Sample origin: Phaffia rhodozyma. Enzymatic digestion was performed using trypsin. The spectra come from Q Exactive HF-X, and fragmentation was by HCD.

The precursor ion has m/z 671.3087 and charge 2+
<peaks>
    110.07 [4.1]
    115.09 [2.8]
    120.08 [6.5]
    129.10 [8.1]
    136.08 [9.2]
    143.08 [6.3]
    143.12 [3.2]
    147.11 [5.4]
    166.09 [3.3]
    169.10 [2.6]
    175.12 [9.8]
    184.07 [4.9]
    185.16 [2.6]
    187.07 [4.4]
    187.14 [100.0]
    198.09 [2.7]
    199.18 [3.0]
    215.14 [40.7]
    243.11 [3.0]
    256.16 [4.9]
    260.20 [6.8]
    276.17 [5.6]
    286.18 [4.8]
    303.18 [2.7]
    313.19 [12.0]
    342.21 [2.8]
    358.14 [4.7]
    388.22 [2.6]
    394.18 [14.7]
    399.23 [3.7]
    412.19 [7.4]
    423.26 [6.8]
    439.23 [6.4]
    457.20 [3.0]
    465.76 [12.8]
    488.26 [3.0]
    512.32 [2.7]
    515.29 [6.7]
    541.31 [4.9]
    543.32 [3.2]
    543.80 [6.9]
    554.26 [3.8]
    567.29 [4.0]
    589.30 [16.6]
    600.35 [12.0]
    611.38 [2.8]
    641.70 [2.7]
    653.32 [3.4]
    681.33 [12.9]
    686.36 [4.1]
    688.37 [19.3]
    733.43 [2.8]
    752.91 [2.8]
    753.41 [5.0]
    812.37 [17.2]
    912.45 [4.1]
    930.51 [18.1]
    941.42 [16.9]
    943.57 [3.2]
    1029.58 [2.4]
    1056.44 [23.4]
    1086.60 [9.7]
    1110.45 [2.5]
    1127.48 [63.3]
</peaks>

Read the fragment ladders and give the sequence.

Neutral mass 1340.603 Da (precursor m/z 671.3087, 2+).

y ladder from the C-terminus, baseline water + proton = 19.018:
y1 175.12: +156.10 = R
y2 276.17: +101.05 = T
y3 439.23: +163.06 = Y
y4 567.29: +128.06 = Q
y5 681.33: +114.04 = N
y6 812.37: +131.04 = M
y7 941.42: +129.05 = E
y8 1056.44: +115.02 = D
y9 1127.48: +71.04 = A
Remainder from the last y ion to MH+: 214.13 = a gap that fits L/I + T (order open)

With a proton (1.007) as the starting point, the b ladder from the N-terminus reads:
b2 215.14: +214.13 = a gap that fits L/I + T (order open)
b3 286.18: +71.04 = A

That gives (214.13 Da)ADEMNQYTR; these steps do not settle the rest.

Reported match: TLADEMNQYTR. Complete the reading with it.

214.13 Da is TL, whose residues add up to 214.132.
Whole peptide: calculated 1340.603 Da, measured 1340.603.

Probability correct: 0.99
Annotated peaks:
ion	m/z
immonium Y	136.08
y1	175.12
AD internal	187.07
a2	187.14
b2	215.14
NQ internal	243.11
y2	276.17
b3	286.18
y3	439.23
y4	567.29
y5	681.33
y6	812.37
y7	941.42
y8	1056.44
y9-NH3	1110.45
y9	1127.48